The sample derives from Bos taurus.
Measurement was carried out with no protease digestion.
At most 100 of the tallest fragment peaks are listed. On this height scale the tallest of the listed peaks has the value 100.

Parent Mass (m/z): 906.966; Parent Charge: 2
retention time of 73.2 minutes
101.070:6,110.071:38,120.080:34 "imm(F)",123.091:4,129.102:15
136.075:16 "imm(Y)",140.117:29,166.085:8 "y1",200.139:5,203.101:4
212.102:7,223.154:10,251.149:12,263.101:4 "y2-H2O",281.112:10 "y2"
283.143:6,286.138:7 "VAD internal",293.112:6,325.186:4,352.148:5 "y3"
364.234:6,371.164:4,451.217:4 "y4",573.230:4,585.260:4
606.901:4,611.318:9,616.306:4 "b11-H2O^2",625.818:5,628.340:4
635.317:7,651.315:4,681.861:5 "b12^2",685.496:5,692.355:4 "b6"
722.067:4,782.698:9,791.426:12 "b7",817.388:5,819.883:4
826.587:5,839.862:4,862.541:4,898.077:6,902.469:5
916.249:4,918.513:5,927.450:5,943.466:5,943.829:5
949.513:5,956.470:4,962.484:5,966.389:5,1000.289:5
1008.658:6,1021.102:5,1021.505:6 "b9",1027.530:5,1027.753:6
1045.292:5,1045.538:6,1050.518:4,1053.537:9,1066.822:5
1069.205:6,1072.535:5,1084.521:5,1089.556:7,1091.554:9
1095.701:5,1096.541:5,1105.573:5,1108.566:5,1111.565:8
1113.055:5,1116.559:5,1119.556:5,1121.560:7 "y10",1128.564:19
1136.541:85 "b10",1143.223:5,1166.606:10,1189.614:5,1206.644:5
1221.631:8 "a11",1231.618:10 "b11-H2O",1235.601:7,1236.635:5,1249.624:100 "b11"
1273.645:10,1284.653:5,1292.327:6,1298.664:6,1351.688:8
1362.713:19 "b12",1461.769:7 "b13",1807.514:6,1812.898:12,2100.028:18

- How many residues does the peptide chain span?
  16 amino acid residues.

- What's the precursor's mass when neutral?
  Taking the proton mass 1.00728 off the m/z and then multiplying by 2 gives 1811.917 Da.

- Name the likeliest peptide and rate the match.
  IADTYKVETDIIVADF [high, 99%]

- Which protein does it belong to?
  Inactive hydroxysteroid dehydrogenase-like protein 1 (HSDL1, A5PJF6), residues 111 to 126.

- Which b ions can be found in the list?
  b6, b7, b9, b10, b11, b12 and b13.

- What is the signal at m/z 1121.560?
  The m/z 1121.560 peak is y10, meaning the last 10 residues (VETDIIVADF), charge 1+.

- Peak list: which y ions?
  y1, y2, y3, y4 and y10.